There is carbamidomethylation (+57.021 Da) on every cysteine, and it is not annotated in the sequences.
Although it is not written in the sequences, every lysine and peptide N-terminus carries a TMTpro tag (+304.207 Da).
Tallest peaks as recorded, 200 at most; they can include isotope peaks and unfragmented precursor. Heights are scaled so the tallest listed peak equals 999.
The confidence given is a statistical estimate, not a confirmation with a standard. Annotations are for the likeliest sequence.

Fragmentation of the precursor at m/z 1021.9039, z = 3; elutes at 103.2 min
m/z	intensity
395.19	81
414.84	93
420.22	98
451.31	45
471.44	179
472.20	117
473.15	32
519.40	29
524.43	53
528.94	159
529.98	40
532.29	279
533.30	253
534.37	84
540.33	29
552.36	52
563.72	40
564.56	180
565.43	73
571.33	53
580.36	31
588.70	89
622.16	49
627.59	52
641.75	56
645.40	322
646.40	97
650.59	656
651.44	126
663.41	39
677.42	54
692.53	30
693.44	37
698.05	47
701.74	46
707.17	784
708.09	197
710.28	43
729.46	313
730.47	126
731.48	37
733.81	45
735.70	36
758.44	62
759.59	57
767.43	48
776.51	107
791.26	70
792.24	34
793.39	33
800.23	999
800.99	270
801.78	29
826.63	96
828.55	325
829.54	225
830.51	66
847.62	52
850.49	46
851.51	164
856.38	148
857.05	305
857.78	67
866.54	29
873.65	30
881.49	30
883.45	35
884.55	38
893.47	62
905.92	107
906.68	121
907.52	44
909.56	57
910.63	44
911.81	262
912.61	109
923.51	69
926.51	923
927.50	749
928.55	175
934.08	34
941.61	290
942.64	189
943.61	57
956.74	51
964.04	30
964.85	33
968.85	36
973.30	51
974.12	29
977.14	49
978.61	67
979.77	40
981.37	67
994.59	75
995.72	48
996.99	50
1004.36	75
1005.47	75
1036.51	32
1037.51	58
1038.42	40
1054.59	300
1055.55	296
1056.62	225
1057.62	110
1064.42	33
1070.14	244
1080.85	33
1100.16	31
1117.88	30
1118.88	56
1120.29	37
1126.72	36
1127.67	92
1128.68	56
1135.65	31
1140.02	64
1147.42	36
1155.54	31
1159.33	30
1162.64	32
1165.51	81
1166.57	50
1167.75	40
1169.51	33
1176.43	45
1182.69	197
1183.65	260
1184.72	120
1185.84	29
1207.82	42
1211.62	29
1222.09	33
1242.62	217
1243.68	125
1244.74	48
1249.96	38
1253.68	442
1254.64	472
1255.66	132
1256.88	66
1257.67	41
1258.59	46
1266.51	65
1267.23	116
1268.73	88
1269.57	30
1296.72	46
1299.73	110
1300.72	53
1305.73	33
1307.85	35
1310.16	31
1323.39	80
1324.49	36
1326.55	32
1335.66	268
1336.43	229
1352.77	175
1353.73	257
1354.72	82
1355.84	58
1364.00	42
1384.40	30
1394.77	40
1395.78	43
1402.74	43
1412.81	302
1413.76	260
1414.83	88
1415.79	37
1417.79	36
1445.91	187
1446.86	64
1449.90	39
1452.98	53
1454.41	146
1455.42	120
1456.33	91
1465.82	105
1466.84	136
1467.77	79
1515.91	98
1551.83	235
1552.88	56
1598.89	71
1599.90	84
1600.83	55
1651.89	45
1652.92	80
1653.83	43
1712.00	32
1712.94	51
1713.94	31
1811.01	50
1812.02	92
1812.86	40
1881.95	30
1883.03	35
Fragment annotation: {"395.19": "y3", "420.22": "b1", "471.44": "b6^2", "528.94": "b7^2", "532.29": "y4", "645.40": "y5", "646.40": "y5+i", "650.59": "b10^2", "707.17": "b11^2", "729.46": "b4", "730.47": "b4+i", "758.44": "y6", "800.23": "b12^2", "826.63": "y14^2", "828.55": "b5", "856.38": "b13^2", "905.92": "b14^2", "911.81": "y16^2", "926.51": "y8", "941.61": "b6", "942.64": "b6+i", "1054.59": "y9", "1127.67": "b8", "1128.68": "b8+i", "1182.69": "y10", "1242.62": "b9", "1243.68": "b9+i", "1253.68": "y11", "1299.73": "b10", "1300.72": "b10+i", "1335.66": "b22^2 or y12-NH3", "1352.77": "y12", "1394.77": "b11-H2O", "1412.81": "b11", "1413.76": "b11+i", "1465.82": "y13", "1598.89": "b12", "1599.90": "b12+i", "1651.89": "y14", "1712.00": "b13", "1811.01": "b14"}
Possible sequences:
1. DIPVVIDADGLWLVAQQPALIHGYR (0.99)
Modified residues: only the fixed ones
Formula: C136[13C]7H224N34[15N]2O38
Monoisotopic mass: 3062.6878 Da
Precursor error: +0.7 ppm
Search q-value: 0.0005
Protein match: ATP-dependent (S)-NAD(P)H-hydrate dehydratase (NAXD, Q8IW45)
Residues the ladder does not order: I2-V4, P18-A19, G23-R25

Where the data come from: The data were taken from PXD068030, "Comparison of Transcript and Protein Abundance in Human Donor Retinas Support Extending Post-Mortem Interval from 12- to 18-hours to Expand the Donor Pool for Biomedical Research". Biological source: Homo sapiens. Retina punches were lysed in SDS/TEAB by bead beating and sonication, then S-Trap trypsin digested and TMTpro 16-plex labelled. The mixture was split into 20 online high-pH fractions, then run on low-pH 140-min RP LC on an Orbitrap Eclipse with SPS-MS3. Proteolytic enzyme: trypsin. Instrument and fragmentation method: Orbitrap Eclipse, CID. MS2 resolution: low (0.5 m/z tolerance).